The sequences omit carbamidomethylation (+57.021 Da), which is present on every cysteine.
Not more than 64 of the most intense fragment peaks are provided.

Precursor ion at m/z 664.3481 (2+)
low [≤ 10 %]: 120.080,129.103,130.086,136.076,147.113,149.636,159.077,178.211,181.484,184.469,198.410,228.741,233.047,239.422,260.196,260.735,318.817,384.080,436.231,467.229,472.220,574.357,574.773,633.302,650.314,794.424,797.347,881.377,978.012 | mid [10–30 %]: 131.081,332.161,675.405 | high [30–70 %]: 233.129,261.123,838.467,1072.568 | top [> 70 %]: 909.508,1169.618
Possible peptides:
* SAPYAYTSNILK (confidence 0.99)
Molecular formula: C61H94N14O19
Calculated mass: 1326.6820 Da
Precursor error: -0.2 ppm
Matched intensity: 88%
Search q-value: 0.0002
Measured neutral mass: 1326.682 Da
Fragment matches:
147.113 y1
260.196 y2
574.357 y5
675.405 y6
838.467 y7
909.508 y8
1072.568 y9
1169.618 y10
159.077 b2
129.103 y1-H2O
130.086 y1-NH3
472.220 b5-H2O
131.081 a2
233.129 int. PY-CO
261.123 int. PY
332.161 int. APY
136.076 Imm-Y

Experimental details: Organisms in this study: Spodoptera frugiperda and Trichoplusia ni. Sample conditions: strain: High Five; material: cells; extract: tryptic peptides, high pH reversed-phase prefractionated; method: MaxQuant Andromeda peak list, HCD FTMS. The enzyme used for digestion was trypsin. These are deconvoluted peaks, so an ion of higher charge, the precursor included, can appear at its 1+ m/z.